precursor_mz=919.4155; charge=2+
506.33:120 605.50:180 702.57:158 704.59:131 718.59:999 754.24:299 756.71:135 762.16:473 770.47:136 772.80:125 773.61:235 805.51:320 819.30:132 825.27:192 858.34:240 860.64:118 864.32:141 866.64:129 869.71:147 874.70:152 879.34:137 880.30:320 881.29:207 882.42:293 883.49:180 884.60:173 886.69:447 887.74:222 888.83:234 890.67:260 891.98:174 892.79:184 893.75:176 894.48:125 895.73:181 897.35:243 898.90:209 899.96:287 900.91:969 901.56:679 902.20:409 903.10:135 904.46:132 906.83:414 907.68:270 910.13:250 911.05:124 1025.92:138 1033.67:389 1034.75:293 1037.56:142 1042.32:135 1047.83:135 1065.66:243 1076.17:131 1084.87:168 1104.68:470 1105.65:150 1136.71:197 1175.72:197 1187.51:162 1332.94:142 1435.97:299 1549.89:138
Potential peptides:
- DLEAGGETEMTVVDSER, 0.90
Mods: none; Theoretical neutral mass: 1836.8047 Da; Precursor error: +6.4 ppm; Matched intensity: 13%; Bonds covered: 5 of 16
Assigned peaks: b(10) at 1033.67, y(7) at 805.51, b(10) 13C at 1034.75, y(9) at 1065.66, b(8) at 773.61, y(5) at 605.50, b(13) at 1332.94, y(6) at 704.59, y(4) at 506.33

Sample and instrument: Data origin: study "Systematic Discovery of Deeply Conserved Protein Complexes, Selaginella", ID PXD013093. Species: Selaginella moellendorffii. Sample details: run type: fraction series; material: green tissue; extract: native protein extract, size exclusion chromatography; fraction: SEC fraction 05. The protease used was trypsin. These spectra were measured on Orbitrap Fusion Lumos. Fragment masses are of low resolution, good to about 0.5 m/z.